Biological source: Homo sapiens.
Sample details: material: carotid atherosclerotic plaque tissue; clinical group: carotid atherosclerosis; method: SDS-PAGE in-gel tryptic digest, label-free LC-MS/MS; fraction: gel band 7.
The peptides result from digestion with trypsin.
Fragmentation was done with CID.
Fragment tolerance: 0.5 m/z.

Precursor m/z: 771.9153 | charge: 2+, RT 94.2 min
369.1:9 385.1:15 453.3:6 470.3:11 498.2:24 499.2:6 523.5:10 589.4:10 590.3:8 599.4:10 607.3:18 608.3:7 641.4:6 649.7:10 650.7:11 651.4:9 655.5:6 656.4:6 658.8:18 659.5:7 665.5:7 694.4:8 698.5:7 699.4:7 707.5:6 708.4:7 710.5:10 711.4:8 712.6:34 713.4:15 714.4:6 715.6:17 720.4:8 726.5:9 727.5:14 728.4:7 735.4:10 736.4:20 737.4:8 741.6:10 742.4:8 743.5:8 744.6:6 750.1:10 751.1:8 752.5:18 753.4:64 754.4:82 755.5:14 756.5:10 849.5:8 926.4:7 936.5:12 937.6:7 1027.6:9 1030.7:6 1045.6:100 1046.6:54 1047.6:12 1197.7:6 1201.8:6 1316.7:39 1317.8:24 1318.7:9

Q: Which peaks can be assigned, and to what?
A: 607.3 -> y5 | 720.4 -> y6 +I | 849.5 -> y7 +E | 1045.6 -> y9 +PV | 523.5 -> y9++ | 1201.8 -> y11 +GV | 1316.7 -> y12 +D | 658.8 -> y12++ | 715.6 -> y13++ +I | 498.2 -> b5 | 694.4 -> b7 +PV | 936.5 -> b9 +EI | 712.6 -> b13++ | 589.4 -> y5-H2O | 1027.6 -> y9-H2O | 470.3 -> a5 | 499.2 -> b5 M+1 | 608.3 -> y5 M+1 | 937.6 -> b9 M+1 | 1046.6 -> y9 M+1 | 1317.8 -> y12 M+1

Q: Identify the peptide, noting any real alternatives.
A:
* IIDGVPVEITEKET: 99%

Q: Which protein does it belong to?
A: Periostin (POSTN, Q15063), residues 736 to 749.

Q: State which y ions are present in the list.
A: y5, y6, y7, y9, y11, y12 and y13.

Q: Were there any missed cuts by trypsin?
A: Cleavage did not occur after K12; the total is 1.

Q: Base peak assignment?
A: m/z 1045.6 = y9; the last 9 residues (PVEITEKET), charge 1+.